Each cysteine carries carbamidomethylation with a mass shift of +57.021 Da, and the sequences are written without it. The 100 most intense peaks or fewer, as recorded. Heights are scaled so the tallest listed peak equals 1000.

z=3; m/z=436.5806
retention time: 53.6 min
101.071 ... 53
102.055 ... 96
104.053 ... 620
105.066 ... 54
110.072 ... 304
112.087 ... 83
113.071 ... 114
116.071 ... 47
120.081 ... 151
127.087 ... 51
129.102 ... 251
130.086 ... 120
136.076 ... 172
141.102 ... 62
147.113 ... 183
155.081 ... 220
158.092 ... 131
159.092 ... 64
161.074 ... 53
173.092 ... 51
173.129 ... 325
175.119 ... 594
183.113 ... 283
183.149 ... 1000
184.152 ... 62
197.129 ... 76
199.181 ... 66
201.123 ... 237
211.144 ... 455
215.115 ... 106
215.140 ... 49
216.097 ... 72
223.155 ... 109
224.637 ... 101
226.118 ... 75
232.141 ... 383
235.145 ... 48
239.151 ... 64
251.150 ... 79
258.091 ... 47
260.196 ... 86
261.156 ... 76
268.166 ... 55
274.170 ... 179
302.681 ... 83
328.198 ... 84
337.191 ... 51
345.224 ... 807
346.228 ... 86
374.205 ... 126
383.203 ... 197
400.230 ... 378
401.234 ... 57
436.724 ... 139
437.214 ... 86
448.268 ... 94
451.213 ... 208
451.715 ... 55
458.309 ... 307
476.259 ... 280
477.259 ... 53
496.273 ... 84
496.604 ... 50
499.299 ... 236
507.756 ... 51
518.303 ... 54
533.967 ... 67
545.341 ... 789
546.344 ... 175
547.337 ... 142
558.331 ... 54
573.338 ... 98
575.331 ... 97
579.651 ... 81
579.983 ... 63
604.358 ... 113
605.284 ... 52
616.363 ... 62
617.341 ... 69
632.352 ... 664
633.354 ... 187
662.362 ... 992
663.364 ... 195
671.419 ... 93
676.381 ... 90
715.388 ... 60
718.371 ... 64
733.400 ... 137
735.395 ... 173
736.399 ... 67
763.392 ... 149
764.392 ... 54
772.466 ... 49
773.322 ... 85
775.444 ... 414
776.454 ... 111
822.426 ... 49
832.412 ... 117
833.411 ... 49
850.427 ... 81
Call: VRGYVGMSLLGR
Chance of being right: 99%
Modified residues: none
Chemical formula: C57H98N18O15S
Mass error: +1.5 ppm
Matched intensity: 43%
Cleavages seen: 8 of 11
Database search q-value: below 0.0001
Species: Myxococcus xanthus
Observed mass: 1306.720 Da
Residues the ladder does not order: V1-Y4
Peaks accounted for: M immonium = 104.053 | R-NH3 immonium = 112.087 | b2-NH3^2 = 120.081 | Y immonium = 136.076 | y1-NH3 = 158.092 | y1 = 175.119 | y2-NH3 = 215.115 | y2 = 232.141 | b2-NH3 = 239.151 | y3-NH3 = 328.198 | y3 = 345.224 | y3+i = 346.228 | a4 = 448.268 | y4 = 458.309 | b4 = 476.259 | b4+i = 477.259 | y5 = 545.341 | y5+i = 546.344 | a5 = 547.337 | b5 = 575.331 | a6 = 604.358 | b6 = 632.352 | b6+i = 633.354 | y6 = 676.381 | y7-H2O = 715.388 | y7 = 733.400 | a7 = 735.395 | a7+i = 736.399 | b7 = 763.392 | b7+i = 764.392 | a8 = 822.426 | b8-H2O = 832.412 | b8-H2O+i = 833.411 | b8 = 850.427

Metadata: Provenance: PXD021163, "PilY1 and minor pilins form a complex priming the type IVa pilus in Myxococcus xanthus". Source organism: Myxococcus xanthus DK 1622. Recorded for this sample: strain: DK1622 derivative. Protein cleavage by trypsin. MS instrument: Q Exactive.